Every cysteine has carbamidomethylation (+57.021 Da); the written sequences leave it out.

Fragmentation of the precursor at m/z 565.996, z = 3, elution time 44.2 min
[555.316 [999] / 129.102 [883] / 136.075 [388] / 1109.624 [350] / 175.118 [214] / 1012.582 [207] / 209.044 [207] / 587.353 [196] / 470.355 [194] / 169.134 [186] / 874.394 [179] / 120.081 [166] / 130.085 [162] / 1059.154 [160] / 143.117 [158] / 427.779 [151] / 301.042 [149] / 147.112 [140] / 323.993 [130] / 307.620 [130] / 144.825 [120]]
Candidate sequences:
1. KVYPVPPAIDKEIAR	60%
2. none of these	40%
Observed mass: 1694.966 Da
Marked peaks:
136.075 imm(Y)
175.118 y1
555.316 y10(2+)
587.353 b5
1012.582 y9
1109.624 y10

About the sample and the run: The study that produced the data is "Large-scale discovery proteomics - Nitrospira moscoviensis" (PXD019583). Derived from Nitrospira moscoviensis. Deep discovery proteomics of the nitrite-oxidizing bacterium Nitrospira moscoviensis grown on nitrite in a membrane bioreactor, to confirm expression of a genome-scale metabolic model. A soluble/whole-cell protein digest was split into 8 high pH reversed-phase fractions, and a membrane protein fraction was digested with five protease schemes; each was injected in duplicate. The proteins had been digested by trypsin. Data were collected on Q Exactive.